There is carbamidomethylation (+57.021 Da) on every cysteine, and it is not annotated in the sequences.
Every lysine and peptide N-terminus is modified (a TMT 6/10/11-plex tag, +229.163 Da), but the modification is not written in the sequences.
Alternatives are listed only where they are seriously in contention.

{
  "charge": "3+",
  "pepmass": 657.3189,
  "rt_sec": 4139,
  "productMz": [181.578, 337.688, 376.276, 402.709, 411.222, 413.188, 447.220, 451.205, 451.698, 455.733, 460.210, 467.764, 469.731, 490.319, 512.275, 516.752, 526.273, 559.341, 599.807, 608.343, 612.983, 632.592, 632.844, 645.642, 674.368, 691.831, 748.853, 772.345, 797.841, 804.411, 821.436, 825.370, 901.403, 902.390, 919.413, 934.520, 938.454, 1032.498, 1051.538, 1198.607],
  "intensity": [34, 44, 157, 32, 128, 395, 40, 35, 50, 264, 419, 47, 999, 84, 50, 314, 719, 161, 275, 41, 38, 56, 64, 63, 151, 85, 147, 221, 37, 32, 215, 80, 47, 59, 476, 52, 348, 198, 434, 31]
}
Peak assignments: y4-98^2 = 337.69, y1 = 376.28, y5-98^2 = 411.22, b5^2 = 413.19, y5-18^2 = 451.21, y5-17^2 = 451.70, y5^2 = 460.21, y6-98^2 = 467.76, b6^2 = 469.73, y2 = 490.32, y6^2 = 516.75, b7^2 = 526.27, y3-98 = 559.34, b8^2 = 599.81, y4-98 = 674.37, b10-98^2 = 691.83, b11-98^2 = 748.85, y4 = 772.35, b11^2 = 797.84, y5-98 = 821.44, b5 = 825.37, y5-18 = 901.40, y5-17 = 902.39, y5 = 919.41, y6-98 = 934.52, b6 = 938.45, y6 = 1032.50, b7 = 1051.54, b8 = 1198.61
Suggested sequence: HDDNNIIFDS(+79.97)NK (very high, 99%)
PTMs: phosphorylation on S10
Molecular formula: C76[13C]8H131N20[15N]2O30P
Calculated monoisotopic mass: 1968.9348 Da
Backbone bonds with an ion: 6 of 11
Taxon: Plasmodium falciparum
Residues whose order the peaks leave open: H1-N5, D9-S10

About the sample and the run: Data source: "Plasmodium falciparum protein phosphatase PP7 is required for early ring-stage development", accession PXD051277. organism=Plasmodium falciparum 3D7. Saponin-lysed schizont pellets, urea lysis, LysC/trypsin digestion, TMT10plex labelling and pooling, SMOAC (TiO2 then Fe-NTA) phosphopeptide enrichment, basic reversed-phase fractionation; Orbitrap Eclipse with HCD MS2 or SPS-MS3 acquisition. Experimental condition: strain: 3D7 DiCre PP7-HA:loxP; material: schizonts (saponin-lysed parasite pellet); medium: RPMI 1640 with Albumax II in human erythrocytes; extract: SMOAC phosphopeptide enrichment, basic reversed-phase fractionation; tmt channels: vehicle (DMSO) vs rapamycin-induced PP7 disruption, 5 each; fraction: fraction 4. Digestion was done with trypsin. Acquisition details: instrument Orbitrap Eclipse, fragmentation CID.